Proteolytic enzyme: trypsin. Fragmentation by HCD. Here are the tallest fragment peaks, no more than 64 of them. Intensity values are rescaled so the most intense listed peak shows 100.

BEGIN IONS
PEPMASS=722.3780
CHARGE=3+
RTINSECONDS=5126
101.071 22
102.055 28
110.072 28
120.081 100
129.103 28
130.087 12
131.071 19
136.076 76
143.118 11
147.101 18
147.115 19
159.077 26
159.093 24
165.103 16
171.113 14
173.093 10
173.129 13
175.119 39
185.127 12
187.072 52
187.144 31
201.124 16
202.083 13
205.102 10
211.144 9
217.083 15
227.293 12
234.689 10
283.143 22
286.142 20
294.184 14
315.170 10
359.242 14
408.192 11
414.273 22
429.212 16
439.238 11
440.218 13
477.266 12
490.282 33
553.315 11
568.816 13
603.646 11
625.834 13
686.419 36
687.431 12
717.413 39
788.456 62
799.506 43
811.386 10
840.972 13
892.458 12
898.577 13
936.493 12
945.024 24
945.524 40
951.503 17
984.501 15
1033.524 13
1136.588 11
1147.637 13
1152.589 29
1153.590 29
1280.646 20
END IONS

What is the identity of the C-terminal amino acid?
Arginine (R)

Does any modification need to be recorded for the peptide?
No, nothing to report.

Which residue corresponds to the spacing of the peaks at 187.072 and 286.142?
The two peaks differ by 99.070; this matches valine (V), residue mass 99.068.

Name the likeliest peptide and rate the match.
DAVTALNSLQSNYANIMAIR 0.99

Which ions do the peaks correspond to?
ion	m/z
Q immonium	101.071
Y immonium	136.076
a2	159.077
y1	175.119
b2	187.072
b3	286.142
int(LNS)	315.170
y3	359.242
b5-H2O	440.218
y4	490.282
y6	717.413
y7	788.456
y8	951.503
y10	1152.589
y10 isotope	1153.590
y11	1280.646

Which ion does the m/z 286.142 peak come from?
What appears at m/z 286.142 is b3, namely the first 3 residues (DAV), charge 1+.

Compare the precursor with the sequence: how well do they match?
Referenced to the computed m/z of 722.3722, the error is +8.1 ppm.

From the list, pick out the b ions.
b2 and b3.

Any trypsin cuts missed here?
No, none.